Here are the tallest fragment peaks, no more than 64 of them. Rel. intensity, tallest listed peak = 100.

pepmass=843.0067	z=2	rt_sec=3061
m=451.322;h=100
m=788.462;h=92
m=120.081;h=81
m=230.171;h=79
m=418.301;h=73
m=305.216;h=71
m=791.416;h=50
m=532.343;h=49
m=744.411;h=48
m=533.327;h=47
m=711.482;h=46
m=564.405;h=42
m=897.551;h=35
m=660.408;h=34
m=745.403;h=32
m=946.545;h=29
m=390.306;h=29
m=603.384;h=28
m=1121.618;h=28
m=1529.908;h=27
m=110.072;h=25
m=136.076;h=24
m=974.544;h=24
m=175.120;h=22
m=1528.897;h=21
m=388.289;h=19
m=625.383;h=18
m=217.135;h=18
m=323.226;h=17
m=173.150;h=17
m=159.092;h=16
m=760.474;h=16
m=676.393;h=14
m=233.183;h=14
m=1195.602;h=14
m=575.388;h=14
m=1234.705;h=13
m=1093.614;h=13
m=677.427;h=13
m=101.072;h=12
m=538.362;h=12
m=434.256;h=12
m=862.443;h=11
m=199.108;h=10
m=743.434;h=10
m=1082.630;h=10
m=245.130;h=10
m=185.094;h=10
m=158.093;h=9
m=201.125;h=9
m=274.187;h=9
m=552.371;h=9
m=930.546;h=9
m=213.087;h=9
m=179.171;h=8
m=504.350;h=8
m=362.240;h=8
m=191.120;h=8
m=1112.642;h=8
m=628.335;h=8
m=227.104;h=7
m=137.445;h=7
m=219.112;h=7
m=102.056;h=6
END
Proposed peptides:
1. (+304.21)-LNAGQWFLK(+304.21) 99%
Modifications: a TMTpro tag on the N-terminus and a TMTpro tag on K9 | Monoisotopic mass: 1683.9958 Da | Precursor mass error: +1.8 ppm | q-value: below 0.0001 | Taxon: Mus musculus
Fragment assignments: 451.322: y1, 564.405: y2, 711.482: y3, 897.551: y4, 1082.630: y6, 418.301: b1, 532.343: b2, 603.384: b3, 660.408: b4, 788.462: b5, 974.544: b6, 1121.618: b7, 1234.705: b8, 390.306: a1, 504.350: a2, 575.388: a3, 946.545: a6, 1093.614: a7, 101.072: Imm-Q, 120.081: Imm-F, 159.092: Imm-W, 305.216: cleaved tag

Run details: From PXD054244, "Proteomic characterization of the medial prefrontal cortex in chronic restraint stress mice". Sample origin: Mus musculus. Cleavage enzyme: trypsin. The spectra were recorded on Orbitrap Fusion Lumos.